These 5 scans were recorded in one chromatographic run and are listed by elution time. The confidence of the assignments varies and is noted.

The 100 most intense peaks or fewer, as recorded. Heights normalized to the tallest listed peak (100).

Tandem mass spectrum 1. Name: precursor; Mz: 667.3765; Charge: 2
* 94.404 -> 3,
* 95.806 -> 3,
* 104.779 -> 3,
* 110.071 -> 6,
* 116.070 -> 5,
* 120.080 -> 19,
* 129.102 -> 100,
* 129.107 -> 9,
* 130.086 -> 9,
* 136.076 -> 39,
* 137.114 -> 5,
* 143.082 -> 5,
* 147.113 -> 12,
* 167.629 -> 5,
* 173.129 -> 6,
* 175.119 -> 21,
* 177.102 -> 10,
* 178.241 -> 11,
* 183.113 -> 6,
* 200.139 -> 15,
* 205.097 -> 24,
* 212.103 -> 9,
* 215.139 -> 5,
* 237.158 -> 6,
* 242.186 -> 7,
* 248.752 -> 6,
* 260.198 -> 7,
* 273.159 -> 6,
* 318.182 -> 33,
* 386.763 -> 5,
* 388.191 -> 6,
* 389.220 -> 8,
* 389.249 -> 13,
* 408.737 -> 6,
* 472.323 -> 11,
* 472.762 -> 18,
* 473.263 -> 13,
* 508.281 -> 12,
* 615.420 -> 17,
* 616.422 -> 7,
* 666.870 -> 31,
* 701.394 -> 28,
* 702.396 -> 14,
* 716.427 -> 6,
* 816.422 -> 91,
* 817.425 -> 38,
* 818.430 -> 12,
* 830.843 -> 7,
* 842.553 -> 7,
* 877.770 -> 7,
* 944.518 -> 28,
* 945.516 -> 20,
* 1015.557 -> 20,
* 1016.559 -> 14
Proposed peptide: GFIAKDGGDVVVR selected as M+1 - 90%
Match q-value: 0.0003
Observed mass: 1332.738 Da (M+1 peak)
Ions assigned: 816.422 (y8) | 817.425 (y8+i) | 318.182 (b3) | 666.870 (precursor(2+)) | 944.518 (y9) | 701.394 (y7) | 205.097 (b2) | 175.119 (y1) | 1015.557 (y10) | 945.516 (y9+i) | 120.080 (Imm-F) | 472.762 (y9(2+)) | 200.139 (int. AK) | 1016.559 (y10+i) | 702.396 (y7+i) | 473.263 (y9(2+)+i) | 818.430 (y8+2i) | 508.281 (y10(2+)) | 472.323 (y4) | 177.102 (a2) | 389.220 (b4)

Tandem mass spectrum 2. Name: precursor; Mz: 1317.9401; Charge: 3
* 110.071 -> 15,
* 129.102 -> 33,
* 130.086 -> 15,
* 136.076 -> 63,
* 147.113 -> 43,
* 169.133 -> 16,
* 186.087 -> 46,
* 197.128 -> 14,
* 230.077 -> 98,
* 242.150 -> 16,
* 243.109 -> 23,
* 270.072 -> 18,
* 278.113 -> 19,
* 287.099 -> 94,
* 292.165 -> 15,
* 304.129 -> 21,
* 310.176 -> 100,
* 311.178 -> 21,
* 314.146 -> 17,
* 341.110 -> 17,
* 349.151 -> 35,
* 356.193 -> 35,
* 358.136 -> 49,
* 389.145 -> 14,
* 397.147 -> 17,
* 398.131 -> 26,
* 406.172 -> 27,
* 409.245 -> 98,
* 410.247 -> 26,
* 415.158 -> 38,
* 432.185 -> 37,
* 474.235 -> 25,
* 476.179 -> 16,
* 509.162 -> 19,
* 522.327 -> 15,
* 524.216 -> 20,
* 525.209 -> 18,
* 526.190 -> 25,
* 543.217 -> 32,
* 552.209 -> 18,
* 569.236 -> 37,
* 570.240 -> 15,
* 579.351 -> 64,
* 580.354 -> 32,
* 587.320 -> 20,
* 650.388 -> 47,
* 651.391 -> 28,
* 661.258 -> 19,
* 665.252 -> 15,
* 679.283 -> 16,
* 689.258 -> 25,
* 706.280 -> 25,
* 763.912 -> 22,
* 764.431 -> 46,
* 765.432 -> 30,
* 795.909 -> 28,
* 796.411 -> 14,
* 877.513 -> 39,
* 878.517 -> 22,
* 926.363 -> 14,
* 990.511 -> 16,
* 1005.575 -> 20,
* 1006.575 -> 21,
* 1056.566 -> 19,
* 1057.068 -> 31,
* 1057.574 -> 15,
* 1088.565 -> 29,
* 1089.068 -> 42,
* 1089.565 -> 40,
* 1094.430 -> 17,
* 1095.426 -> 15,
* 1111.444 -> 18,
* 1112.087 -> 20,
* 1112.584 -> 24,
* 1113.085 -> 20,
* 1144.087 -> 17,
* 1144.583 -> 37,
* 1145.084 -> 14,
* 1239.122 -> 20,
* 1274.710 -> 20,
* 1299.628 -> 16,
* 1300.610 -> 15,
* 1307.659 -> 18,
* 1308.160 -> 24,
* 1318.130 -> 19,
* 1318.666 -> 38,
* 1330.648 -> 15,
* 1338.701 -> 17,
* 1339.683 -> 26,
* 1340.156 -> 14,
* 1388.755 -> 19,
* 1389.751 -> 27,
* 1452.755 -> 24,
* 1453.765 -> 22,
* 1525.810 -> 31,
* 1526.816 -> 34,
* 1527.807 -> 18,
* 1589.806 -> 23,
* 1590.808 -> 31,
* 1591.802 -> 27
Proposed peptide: NDGAGQYGYNAYSNGDQPVYNIHNSM(ox)VQLNAGIVYK selected as M+1 - 65%; or NDGAGQYGYNAYSN(deam)GDQPVYNIHNSM(ox)VQLNAGIVYK - 15%; or none of these - 20%
Observed mass: 3950.798 Da (M+1 peak)
Ions assigned (best match): 310.176 (y2) | 409.245 (y3) | 230.077 (b2) | 287.099 (b3) | 579.351 (y5) | 136.076 (Imm-Y) | 358.136 (b4) | 650.388 (y6) | 764.431 (y7) | 186.087 (int. GQ) | 147.113 (y1) | 1089.068 (y19(2+)+i) | 1089.565 (y19(2+)+2i) | 877.513 (y8) | 415.158 (b5) | 1144.583 (y20-NH3(2+)+i) | 349.151 (int. GQY) | 356.193 (int. QLN) | 1526.816 (y14-CH4SO+i) | 129.102 (y1-H2O) | 543.217 (b6) | 580.354 (y5+i) | 1590.808 (y14+i) | 1525.810 (y14-CH4SO) | 1057.068 (y19-CH4SO(2+)+i) | 765.432 (y7+i) | 1088.565 (y19(2+)) | 651.391 (y6+i) | 1591.802 (y14+2i) | 406.172 (int. GQYG) | 1389.751 (y13-CH4SO+i) | 410.247 (y3+i) | 398.131 (b5-NH3) | 474.235 (int. PVYN) | 706.280 (b7) | 689.258 (b7-NH3) | 526.190 (b6-NH3) | 1452.755 (y13) | 243.109 (int. NAG) | 1589.806 (y14) | 878.517 (y8+i) | 1453.765 (y13+i) | 1006.575 (y9+i) | 311.178 (y2+i) | 1005.575 (y9) | 587.320 (int. PVYNI) | 1274.710 (y12-CH4SO) | 1388.755 (y13-CH4SO) | 1056.566 (y19-CH4SO(2+)) | 278.113 (int. YN) | 1527.807 (y14-CH4SO+2i) | 1111.444 (b11) | 525.209 (b6-H2O) | 270.072 (b3-NH3) | 1144.087 (y20-NH3(2+)) | 397.147 (b5-H2O) | 1338.701 (y12) | 314.146 (int. GAGQ) | 341.110 (b4-NH3) | 990.511 (y17(2+)) | 242.150 (int. QL) | 169.133 (int. PV-CO) | 130.086 (y1-NH3) | 292.165 (y2-H2O) | 1330.648 (y24-NH3(2+)) | 1057.574 (y19-CH4SO(2+)+2i) | 522.327 (y4) | 110.071 (Imm-H) | 197.128 (int. PV) | 926.363 (b9) | 1145.084 (y20-NH3(2+)+2i)

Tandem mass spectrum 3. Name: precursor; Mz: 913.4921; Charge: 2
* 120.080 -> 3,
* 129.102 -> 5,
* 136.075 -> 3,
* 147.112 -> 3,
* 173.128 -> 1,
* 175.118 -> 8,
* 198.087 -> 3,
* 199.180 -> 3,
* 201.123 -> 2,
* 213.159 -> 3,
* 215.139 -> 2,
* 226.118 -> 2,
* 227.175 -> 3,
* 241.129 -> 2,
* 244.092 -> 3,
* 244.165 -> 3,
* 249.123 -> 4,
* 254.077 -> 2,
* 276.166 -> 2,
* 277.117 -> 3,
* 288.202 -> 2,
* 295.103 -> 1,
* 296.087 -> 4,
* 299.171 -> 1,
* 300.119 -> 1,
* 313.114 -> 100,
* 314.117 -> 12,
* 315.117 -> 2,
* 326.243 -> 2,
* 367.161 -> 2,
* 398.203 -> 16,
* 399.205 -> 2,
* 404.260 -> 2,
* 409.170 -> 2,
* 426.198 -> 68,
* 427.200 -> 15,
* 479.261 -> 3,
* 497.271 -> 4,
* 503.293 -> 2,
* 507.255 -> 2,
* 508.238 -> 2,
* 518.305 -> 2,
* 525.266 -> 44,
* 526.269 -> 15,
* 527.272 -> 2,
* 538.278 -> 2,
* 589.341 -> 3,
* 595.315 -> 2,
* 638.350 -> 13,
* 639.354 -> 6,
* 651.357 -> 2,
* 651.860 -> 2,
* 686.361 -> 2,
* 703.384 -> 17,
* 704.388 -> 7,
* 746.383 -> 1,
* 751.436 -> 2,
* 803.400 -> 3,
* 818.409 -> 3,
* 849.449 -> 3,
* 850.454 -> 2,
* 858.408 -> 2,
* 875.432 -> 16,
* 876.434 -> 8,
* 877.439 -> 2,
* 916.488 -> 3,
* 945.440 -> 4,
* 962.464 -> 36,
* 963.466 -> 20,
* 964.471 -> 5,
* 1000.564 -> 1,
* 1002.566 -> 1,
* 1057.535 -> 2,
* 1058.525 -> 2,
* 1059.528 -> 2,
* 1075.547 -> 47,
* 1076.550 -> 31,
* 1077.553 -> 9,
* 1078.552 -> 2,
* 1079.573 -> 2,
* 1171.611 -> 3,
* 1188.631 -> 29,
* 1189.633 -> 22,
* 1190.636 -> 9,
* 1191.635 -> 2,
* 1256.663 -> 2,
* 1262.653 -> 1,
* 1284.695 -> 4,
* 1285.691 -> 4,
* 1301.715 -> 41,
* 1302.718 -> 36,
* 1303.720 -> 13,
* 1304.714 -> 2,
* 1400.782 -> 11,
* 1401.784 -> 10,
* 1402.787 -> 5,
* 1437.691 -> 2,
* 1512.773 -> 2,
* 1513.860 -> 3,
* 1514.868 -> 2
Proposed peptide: (+26)-NGDLVLILSGDNANKTR - 90%
Error: +0.1 ppm
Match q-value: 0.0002
Observed mass: 1824.970 Da
Ions assigned: 313.114 (b3) | 426.198 (b4) | 1075.547 (y10) | 525.266 (b5) | 1301.715 (y12) | 1302.718 (y12+i) | 962.464 (y9) | 1076.550 (y10+i) | 1188.631 (y11) | 1189.633 (y11+i) | 963.466 (y9+i) | 703.384 (y6) | 875.432 (y8) | 398.203 (a4) | 526.269 (b5+i) | 427.200 (b4+i) | 1303.720 (y12+2i) | 638.350 (b6) | 314.117 (b3+i) | 1400.782 (y13) | 1401.784 (y13+i) | 1077.553 (y10+2i) | 1190.636 (y11+2i) | 175.118 (y1) | 876.434 (y8+i) | 704.388 (y6+i) | 639.354 (b6+i) | 964.471 (y9+2i) | 1402.787 (y13+2i) | 296.087 (b3-NH3) | 497.271 (a5) | 945.440 (y9-NH3) | 1284.695 (y12-NH3) | 1285.691 (y12-NH3+i) | 1171.611 (y11-NH3) | 818.409 (y7) | 198.087 (b2) | 1513.860 (y14) | 213.159 (int. LV) | 589.341 (y5) | 199.180 (int. LI-CO) | 227.175 (int. LI) | 404.260 (y3) | 315.117 (b3+2i) | 1058.525 (y10-NH3) | 527.272 (b5+2i) | 326.243 (int. LVL) | 399.205 (a4+i) | 877.439 (y8+2i) | 1059.528 (y10-NH3+i) | 276.166 (y2) | 538.278 (y10(2+)) | 507.255 (b5-H2O) | 1057.535 (y10-H2O) | 1304.714 (y12+3i) | 409.170 (b4-NH3) | 751.436 (b7) | 1078.552 (y10+3i) | 508.238 (b5-NH3) | 686.361 (y6-NH3) | 201.123 (int. LS) | 1514.868 (y14+i) | 518.305 (y4) | 651.860 (y12(2+)+i) | 651.357 (y12(2+)) | 1191.635 (y11+3i) | 858.408 (y8-NH3) | 295.103 (b3-H2O) | 173.128 (int. LS-CO)

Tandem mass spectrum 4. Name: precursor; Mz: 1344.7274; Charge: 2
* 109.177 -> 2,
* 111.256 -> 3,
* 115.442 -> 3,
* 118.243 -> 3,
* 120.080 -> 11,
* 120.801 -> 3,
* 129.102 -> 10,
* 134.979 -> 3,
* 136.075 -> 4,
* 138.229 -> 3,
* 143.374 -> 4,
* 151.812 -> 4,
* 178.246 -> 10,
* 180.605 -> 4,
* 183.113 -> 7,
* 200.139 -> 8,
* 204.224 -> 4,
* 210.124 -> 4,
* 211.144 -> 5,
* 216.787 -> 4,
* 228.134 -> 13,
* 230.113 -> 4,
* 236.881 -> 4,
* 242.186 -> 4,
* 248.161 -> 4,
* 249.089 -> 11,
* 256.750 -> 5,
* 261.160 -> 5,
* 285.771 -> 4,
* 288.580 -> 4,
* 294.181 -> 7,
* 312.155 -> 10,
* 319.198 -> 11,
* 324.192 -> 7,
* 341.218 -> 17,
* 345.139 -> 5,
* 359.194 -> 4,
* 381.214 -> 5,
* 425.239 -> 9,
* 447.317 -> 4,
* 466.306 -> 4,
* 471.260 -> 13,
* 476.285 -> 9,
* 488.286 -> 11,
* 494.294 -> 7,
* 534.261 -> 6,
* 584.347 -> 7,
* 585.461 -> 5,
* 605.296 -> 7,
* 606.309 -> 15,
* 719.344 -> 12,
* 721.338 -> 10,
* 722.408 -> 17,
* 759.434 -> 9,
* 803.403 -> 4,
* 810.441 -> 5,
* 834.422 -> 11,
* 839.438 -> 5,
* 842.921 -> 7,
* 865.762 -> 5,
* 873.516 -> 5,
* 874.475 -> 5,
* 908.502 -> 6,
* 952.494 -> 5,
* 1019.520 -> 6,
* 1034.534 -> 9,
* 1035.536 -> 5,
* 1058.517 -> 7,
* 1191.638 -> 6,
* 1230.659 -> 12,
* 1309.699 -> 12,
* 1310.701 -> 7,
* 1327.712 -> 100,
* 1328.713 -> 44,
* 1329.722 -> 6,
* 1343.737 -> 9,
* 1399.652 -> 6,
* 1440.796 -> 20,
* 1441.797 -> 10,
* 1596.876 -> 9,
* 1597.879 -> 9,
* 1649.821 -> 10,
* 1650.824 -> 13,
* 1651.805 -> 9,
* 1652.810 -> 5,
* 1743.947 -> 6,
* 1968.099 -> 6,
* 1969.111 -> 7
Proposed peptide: QVIFLSADAFGVLPPVSILDSE(me)QTK - 85%; or none of these - 15%
Error: -0.7 ppm
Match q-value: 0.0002
Observed mass: 2687.440 Da
Ions assigned: 1327.712 (y12) | 1328.713 (y12+i) | 1440.796 (y13) | 341.218 (b3) | 606.309 (y5) | 228.134 (b2) | 471.260 (b4-NH3) | 1309.699 (y12-H2O) | 1230.659 (y11) | 488.286 (b4) | 834.422 (y7) | 120.080 (Imm-F) | 721.338 (y6) | 129.102 (y1-H2O) | 1441.797 (y13+i) | 1034.534 (y9) | 759.434 (b7) | 1596.876 (y15) | 1597.879 (y15+i) | 200.139 (a2) | 494.294 (int. PPVSI) | 1310.701 (y12-H2O+i) | 324.192 (b3-NH3) | 294.181 (int. PPV) | 584.347 (b5-NH3) | 1969.111 (b19+i) | 1743.947 (y16) | 1329.722 (y12+2i) | 1968.099 (b19) | 874.475 (b8) | 1035.536 (y9+i) | 261.160 (int. IF) | 381.214 (int. PPVS) | 211.144 (int. LP) | 345.139 (int. SADA) | 359.194 (y3-NH3) | 248.161 (y2) | 230.113 (int. QT) | 210.124 (b2-H2O)

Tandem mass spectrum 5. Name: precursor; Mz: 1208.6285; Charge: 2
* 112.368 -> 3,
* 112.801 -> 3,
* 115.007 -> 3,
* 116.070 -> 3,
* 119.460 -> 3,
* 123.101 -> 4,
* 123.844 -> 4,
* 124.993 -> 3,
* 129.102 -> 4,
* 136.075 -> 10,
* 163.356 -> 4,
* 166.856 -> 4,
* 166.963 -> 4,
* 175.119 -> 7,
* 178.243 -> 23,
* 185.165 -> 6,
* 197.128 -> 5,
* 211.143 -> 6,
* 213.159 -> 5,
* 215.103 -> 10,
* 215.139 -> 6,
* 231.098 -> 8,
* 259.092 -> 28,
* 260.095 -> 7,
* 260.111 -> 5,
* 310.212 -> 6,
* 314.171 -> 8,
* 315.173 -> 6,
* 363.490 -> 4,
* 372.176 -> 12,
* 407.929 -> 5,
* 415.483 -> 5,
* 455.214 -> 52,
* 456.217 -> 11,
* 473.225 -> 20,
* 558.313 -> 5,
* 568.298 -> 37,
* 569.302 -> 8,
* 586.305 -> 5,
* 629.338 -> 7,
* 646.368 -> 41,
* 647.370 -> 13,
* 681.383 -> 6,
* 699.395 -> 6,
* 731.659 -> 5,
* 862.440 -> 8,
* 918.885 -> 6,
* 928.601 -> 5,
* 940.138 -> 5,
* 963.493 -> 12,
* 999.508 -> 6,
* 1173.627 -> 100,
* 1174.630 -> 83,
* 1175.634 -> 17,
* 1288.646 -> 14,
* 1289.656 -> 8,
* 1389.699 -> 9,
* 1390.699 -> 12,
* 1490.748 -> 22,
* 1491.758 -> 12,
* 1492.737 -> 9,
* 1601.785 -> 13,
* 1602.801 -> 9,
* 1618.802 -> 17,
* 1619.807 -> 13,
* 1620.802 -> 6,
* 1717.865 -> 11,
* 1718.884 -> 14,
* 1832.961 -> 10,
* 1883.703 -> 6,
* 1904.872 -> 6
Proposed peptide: unassigned
Observed mass: 2415.242 Da

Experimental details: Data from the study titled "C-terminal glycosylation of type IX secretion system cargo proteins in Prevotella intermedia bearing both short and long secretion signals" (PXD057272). Sample from Prevotella intermedia ATCC 25611 = DSM 20706. The sample: strain: ATCC 25611; medium: brain-heart infusion and tryptic soy broth with hemin, vitamin K and cysteine; time: 24 h growth. Enzymatic digestion was performed using trypsin. Spectra from Orbitrap Fusion Lumos.